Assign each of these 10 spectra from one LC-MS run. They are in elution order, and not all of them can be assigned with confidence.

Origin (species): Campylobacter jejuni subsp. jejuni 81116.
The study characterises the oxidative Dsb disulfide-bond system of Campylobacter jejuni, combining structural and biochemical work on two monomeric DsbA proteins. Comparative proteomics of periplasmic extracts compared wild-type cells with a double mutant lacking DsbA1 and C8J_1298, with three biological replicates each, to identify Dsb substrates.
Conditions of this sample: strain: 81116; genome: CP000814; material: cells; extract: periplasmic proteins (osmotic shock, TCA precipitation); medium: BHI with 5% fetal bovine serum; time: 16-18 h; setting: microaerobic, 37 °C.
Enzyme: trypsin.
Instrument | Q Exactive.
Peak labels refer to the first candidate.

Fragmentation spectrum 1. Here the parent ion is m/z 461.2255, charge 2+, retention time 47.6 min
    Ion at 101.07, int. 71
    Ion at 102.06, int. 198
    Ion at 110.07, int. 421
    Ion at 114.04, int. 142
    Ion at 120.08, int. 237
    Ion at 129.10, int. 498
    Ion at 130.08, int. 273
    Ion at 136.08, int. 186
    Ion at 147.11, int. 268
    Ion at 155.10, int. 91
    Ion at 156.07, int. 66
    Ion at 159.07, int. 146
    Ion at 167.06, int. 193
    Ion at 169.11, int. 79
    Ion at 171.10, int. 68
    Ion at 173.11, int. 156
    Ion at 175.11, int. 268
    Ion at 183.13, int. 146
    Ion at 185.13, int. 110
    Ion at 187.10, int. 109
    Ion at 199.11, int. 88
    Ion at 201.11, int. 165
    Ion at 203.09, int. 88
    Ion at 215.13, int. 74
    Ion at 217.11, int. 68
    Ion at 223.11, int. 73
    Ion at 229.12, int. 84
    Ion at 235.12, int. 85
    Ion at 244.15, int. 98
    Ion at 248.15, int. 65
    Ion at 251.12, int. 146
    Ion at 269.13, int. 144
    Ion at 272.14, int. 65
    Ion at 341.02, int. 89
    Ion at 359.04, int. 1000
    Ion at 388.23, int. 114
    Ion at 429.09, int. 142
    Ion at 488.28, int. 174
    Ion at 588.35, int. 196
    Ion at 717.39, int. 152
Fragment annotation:
488.28  y4
717.39  y7
269.13  b4-CH4SO
Interpretation: M[Oxidation]GAGTNVQK
Estimated confidence: 0.60
Other contenders: anything else, 0.40

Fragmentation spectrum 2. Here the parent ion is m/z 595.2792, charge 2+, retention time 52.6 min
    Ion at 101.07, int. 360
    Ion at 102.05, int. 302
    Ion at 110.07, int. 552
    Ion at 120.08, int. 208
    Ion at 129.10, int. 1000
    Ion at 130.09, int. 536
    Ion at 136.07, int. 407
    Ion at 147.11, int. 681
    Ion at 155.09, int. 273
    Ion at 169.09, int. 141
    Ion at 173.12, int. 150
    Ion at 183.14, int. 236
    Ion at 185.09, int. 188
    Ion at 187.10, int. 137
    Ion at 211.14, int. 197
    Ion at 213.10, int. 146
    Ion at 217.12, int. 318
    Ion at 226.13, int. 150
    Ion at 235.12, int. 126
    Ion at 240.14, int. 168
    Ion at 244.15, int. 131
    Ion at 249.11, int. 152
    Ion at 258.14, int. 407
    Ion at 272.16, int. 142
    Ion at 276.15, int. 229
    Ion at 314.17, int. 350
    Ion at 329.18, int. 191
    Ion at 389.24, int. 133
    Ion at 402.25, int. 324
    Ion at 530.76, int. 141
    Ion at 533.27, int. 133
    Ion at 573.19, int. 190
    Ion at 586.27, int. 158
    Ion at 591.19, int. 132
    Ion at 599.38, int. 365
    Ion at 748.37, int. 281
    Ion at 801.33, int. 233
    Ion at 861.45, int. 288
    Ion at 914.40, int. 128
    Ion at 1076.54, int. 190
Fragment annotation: none
Interpretation: no reliable match

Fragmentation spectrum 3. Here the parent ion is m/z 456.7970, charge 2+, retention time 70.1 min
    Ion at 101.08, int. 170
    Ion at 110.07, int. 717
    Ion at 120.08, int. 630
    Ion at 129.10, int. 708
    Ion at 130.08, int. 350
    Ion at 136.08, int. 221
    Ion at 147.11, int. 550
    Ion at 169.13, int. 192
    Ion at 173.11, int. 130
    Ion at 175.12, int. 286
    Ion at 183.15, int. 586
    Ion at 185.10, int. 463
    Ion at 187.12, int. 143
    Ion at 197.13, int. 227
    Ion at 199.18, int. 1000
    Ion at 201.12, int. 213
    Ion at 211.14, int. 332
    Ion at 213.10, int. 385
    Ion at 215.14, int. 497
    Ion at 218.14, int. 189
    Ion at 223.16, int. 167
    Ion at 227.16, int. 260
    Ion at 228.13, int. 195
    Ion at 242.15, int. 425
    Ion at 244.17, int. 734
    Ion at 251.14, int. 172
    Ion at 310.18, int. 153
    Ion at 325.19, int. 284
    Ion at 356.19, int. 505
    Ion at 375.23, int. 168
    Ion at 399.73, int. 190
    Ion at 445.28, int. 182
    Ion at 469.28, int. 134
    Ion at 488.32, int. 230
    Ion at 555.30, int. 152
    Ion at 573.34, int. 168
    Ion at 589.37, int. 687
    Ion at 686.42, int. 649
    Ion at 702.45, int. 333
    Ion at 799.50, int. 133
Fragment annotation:
147.11  y1
445.28  y4
573.34  y5
686.42  y6
799.50  y7
201.12  y2-NH3
356.19  int LQN
469.28  int ILQN
Interpretation: LILQNIAK
Estimated confidence: 0.95
Probably co-isolated: DPLTITVR (2+, m/z 457.77): y1 175.12, y3 375.23, y4 488.32, y5 589.37, y6 702.45

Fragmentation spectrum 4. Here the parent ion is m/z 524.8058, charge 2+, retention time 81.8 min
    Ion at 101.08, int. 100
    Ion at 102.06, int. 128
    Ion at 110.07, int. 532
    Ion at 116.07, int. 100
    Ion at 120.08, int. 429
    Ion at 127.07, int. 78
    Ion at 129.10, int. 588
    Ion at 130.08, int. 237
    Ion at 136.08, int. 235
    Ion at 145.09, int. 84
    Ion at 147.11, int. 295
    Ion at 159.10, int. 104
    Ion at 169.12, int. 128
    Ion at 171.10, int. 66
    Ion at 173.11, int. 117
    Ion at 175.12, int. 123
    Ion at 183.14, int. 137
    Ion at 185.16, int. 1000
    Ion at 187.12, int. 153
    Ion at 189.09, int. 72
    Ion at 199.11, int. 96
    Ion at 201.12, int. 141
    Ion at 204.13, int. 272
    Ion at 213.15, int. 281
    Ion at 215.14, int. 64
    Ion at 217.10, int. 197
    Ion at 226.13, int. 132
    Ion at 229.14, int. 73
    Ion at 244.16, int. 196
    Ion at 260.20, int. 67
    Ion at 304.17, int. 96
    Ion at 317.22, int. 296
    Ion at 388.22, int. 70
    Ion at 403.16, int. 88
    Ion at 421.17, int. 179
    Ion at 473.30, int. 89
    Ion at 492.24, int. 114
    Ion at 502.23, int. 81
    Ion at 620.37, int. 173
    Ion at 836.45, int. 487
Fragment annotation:
147.11  y1
204.13  y2
317.22  y3
473.30  y5
620.37  y6
836.45  y8
129.10  y1-H2O
185.16  a2
102.06  imm E
120.08  imm F
Interpretation: VISEFGVIGK
Estimated confidence: 0.90

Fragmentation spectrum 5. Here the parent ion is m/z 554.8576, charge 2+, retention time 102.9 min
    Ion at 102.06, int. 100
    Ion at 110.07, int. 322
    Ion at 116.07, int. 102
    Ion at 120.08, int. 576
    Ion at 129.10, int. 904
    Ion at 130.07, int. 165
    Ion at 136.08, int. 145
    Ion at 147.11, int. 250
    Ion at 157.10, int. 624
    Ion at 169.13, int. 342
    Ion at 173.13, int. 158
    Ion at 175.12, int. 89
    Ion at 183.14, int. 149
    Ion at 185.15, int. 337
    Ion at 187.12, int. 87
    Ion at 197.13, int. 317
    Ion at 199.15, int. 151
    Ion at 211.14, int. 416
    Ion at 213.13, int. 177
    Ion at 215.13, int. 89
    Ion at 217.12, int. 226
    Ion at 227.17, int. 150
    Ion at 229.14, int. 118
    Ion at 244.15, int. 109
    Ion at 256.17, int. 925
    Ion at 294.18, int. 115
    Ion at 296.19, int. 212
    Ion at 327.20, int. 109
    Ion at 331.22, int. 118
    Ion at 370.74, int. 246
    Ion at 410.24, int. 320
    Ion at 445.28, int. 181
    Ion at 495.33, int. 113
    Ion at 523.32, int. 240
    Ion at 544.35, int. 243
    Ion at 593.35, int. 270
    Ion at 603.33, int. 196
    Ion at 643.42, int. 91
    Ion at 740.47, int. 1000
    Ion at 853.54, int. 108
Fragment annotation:
445.28  y4
544.35  y5
643.42  y6
740.47  y7
370.74  y7^2
853.54  y8
157.10  b2
256.17  b3
129.10  a2
197.13  int PV
199.15  int VV
211.14  int IP
410.24  int PVVN
523.32  int PVVNL
Interpretation: GVVIPVVNLAK
Estimated confidence: 0.98

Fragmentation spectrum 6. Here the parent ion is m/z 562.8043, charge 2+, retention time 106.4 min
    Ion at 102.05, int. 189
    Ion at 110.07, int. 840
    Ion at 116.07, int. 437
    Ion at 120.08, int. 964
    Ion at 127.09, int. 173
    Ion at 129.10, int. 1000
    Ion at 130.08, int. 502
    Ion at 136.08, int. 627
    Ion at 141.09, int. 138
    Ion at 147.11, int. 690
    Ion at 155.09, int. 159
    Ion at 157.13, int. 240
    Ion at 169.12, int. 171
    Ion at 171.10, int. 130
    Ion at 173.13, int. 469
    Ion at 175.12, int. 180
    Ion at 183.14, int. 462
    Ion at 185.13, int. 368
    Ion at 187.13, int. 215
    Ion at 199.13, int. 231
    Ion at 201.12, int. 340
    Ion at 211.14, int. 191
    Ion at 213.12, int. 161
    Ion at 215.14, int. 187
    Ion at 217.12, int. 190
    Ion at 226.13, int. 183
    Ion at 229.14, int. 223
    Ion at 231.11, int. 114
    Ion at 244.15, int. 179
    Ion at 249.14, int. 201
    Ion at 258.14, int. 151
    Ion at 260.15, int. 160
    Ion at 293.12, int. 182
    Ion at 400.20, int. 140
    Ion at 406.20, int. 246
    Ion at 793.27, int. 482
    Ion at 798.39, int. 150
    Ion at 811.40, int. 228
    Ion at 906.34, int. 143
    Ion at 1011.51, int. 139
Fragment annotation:
147.11  y1
260.15  y4^2
811.40  y6
406.20  y6^2
1011.51  y8
201.12  b2
258.14  y2-NH3
173.13  a2
136.08  imm Y
Interpretation: ISIYEIMQK
Estimated confidence: 0.75
Other contenders: anything else, 0.25

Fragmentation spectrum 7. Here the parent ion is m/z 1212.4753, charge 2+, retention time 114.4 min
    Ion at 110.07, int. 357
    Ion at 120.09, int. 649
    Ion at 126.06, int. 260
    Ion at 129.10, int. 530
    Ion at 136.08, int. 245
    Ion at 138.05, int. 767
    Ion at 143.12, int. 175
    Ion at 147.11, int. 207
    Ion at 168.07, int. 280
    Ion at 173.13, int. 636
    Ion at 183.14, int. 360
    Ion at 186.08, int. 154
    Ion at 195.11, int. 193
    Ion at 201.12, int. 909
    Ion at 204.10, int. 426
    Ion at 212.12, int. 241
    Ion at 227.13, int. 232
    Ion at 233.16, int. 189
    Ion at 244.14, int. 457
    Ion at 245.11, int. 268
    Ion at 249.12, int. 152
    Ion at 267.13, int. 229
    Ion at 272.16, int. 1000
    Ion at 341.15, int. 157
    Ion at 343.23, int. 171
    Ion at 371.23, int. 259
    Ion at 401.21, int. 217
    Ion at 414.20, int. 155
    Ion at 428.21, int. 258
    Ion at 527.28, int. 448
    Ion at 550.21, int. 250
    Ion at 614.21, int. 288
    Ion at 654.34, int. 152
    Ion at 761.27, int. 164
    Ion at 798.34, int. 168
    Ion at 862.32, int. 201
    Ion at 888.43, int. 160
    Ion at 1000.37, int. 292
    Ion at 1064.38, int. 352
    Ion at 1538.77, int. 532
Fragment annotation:
147.11  y1
614.21  y6
761.27  y7
862.32  y8
1064.38  y10
201.12  b2
272.16  b3
371.23  b4
129.10  y1-H2O
401.21  y5-CH4SO
550.21  y6-CH4SO
173.13  a2
136.08  imm Y
Interpretation: TVAVFGM[Oxidation]GDSESYSDTFC[Methylthio]GGM[Oxidation]GK
Estimated confidence: 0.90

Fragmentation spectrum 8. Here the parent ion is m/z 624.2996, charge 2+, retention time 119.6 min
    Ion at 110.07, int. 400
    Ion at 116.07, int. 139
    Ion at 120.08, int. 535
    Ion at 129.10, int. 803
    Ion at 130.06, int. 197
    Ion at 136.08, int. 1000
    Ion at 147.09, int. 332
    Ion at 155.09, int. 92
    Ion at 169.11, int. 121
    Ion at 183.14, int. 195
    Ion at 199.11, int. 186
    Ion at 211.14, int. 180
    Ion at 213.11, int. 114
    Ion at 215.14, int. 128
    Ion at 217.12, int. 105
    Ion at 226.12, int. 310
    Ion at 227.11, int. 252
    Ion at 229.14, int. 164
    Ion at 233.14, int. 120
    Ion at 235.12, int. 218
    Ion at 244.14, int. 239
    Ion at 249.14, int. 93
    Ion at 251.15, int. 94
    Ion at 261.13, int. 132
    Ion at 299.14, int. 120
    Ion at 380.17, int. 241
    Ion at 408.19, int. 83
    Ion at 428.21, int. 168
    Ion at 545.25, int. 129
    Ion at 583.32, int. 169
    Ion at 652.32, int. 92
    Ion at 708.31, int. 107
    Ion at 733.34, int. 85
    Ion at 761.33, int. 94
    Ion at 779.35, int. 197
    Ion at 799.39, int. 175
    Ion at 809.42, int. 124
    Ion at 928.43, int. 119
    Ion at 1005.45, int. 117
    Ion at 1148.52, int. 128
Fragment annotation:
652.32  y5
799.39  y6
928.43  y7
1148.52  y9
244.14  y2-H2O
129.10  a2
120.08  imm F
136.08  imm Y
Interpretation: VGYEFFWGSR
Estimated confidence: 0.60
Other contenders: anything else, 0.40

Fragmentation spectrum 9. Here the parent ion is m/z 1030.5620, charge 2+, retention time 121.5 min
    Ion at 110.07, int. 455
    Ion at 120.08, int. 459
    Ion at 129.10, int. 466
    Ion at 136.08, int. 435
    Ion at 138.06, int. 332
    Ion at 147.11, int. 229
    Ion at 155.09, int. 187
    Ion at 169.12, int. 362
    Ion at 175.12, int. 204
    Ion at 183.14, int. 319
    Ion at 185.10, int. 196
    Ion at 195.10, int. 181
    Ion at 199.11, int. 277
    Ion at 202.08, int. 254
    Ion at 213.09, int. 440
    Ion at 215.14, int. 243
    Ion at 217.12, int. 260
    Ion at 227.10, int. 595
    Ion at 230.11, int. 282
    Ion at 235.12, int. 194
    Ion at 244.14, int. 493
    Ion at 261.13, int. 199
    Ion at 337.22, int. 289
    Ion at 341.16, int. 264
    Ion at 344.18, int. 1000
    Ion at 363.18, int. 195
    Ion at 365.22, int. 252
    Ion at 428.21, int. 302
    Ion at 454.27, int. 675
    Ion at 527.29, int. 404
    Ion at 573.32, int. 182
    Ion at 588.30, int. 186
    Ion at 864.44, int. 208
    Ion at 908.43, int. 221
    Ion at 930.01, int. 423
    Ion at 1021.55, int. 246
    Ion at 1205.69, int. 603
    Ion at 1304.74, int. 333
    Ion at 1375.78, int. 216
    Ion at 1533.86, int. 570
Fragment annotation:
175.12  y1
1021.55  y8
1205.69  y10
1304.74  y11
1375.78  y12
1533.86  y14
930.01  y17^2
202.08  b2
908.43  b10-H2O
230.11  int GTA
136.08  imm Y
Interpretation: SNPDIGTAVAIEKDLVVYR
Estimated confidence: 0.80
Other contenders: anything else, 0.20

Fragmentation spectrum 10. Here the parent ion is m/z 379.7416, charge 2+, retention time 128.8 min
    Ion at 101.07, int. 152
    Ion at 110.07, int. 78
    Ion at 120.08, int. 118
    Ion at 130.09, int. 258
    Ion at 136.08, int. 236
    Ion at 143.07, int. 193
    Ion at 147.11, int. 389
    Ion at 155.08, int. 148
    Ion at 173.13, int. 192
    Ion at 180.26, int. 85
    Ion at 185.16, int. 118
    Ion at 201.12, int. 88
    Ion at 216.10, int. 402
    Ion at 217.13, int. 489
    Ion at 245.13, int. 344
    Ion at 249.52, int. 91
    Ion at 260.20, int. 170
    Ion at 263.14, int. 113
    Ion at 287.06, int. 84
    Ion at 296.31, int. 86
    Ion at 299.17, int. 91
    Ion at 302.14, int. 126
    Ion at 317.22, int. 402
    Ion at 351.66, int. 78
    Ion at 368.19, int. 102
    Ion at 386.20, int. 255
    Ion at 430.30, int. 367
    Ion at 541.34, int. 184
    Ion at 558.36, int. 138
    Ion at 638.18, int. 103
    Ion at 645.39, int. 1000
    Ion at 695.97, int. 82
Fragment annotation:
147.11  y1
260.20  y2
317.22  y3
430.30  y4
558.36  y5
645.39  y6
201.12  b2
130.09  y1-NH3
541.34  y5-NH3
173.13  a2
216.10  int SQ
299.17  int QIG
386.20  int SQIG
101.07  imm Q
Interpretation: LSQIGLK
Estimated confidence: 0.98